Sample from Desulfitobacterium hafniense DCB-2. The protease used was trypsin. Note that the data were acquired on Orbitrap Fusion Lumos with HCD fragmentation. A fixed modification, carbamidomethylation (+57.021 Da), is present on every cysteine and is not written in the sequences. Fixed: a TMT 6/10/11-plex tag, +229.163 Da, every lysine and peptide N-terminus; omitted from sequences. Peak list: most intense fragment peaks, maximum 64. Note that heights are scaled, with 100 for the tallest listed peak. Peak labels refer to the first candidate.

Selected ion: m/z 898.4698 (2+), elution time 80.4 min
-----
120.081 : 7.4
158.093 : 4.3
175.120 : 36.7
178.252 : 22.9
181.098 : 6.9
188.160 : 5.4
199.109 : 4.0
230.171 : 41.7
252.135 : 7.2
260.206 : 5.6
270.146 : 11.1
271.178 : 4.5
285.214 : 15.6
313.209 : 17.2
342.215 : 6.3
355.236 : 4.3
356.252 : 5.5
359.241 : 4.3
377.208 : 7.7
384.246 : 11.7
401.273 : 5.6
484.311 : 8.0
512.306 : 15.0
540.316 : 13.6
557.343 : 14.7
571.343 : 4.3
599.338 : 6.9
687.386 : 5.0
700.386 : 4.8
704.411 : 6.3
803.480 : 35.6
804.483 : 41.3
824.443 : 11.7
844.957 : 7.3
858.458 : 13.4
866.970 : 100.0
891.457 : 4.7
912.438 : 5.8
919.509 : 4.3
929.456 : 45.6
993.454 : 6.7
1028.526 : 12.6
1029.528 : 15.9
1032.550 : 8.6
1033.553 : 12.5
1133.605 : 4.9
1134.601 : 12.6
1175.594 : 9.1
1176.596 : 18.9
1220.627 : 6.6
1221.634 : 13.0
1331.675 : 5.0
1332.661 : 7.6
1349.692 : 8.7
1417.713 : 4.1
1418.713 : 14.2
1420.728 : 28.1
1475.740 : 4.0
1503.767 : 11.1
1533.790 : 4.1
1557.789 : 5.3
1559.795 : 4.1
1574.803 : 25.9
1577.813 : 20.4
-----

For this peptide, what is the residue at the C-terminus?
Residue: arginine (R).

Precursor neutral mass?
The expression (m/z − 1.00728) × 2 evaluates to 1794.925 Da.

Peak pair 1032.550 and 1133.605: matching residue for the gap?
A residue mass of 101.048, that of threonine (T), matches the observed gap of 101.055.

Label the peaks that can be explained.
175.120 [y1] | 359.241 [y3] | 557.343 [y5] | 704.411 [y6] | 803.480 [y7] | 1032.550 [y9] | 1133.605 [y10] | 1220.627 [y11] | 377.208 [b1] | 993.454 [b7] | 158.093 [y1-NH3] | 271.178 [y2-NH3] | 342.215 [y3-NH3] | 540.316 [y5-NH3] | 687.386 [y6-NH3] | 1331.675 [y12-NH3] | 384.246 [b2-CH4SO] | 512.306 [b3-CH4SO] | 599.338 [b4-CH4SO] | 700.386 [b5-CH4SO] | 929.456 [b7-CH4SO] | 1028.526 [b8-CH4SO] | 1175.594 [b9-CH4SO] | 252.135 [int. PTA-H2O] | 270.146 [int. PTA] | 120.081 [imm F] | 230.171 [cleaved tag] | 1029.528 [b8-CH4SO iso1]

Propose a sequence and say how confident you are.
M(+15.99)AQSTNDVFPTAIR (prob. 99%)

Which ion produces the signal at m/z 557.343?
You are looking at y5 at m/z 557.343, which corresponds to the last 5 residues (PTAIR), charge 1+.

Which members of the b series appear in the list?
b1 and b7.

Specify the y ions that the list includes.
y1, y3, y5, y6, y7, y9, y10 and y11.

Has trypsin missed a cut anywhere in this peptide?
None were missed.